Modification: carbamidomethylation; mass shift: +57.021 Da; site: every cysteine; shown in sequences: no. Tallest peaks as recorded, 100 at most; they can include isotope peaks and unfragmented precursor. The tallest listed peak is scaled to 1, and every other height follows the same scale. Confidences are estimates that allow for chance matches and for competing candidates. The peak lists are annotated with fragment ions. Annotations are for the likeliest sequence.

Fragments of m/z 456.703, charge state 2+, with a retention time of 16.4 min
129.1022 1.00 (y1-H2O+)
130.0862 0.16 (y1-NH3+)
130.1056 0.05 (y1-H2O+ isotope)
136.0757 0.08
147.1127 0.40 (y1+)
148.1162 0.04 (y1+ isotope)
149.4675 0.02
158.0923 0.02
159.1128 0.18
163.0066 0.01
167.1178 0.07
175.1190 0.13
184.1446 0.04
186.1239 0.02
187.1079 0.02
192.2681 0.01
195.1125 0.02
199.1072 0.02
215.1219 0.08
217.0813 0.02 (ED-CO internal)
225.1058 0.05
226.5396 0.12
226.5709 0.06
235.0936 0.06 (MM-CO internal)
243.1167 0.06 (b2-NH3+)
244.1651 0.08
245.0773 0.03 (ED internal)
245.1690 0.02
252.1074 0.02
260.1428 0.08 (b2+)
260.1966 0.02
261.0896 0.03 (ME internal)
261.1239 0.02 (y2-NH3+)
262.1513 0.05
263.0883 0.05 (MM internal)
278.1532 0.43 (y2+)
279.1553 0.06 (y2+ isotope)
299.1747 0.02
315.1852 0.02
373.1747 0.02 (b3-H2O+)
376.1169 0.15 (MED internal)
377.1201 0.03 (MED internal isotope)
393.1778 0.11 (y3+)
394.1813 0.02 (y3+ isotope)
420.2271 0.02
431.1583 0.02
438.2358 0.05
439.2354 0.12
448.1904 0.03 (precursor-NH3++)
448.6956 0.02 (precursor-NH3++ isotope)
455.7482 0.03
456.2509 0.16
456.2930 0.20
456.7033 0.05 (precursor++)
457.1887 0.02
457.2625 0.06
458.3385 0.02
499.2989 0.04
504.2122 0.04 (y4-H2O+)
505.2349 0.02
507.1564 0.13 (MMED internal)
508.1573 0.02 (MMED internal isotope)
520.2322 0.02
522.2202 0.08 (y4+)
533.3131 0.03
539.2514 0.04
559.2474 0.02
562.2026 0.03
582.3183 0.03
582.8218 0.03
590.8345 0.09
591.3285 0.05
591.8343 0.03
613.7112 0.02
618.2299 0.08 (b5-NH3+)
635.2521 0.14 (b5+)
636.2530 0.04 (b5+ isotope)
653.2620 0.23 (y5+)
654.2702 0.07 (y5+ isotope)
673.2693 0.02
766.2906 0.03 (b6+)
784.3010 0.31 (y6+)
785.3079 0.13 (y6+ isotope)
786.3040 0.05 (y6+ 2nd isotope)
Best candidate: KMMEDMK
How sure: almost certain
Alternatives: nothing close
PTMs: none
Intensity explained: 64%
Bond coverage: 6 of 6
Order not fixed by the main ion series: none

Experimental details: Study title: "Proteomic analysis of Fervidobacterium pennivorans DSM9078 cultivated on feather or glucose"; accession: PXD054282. Sample source (organism): Fervidobacterium pennivorans DSM 9078. Experimental condition: strain: DSM 9078; genome: CP003260. Digestion: trypsin. Recorded on Orbitrap Exploris 480.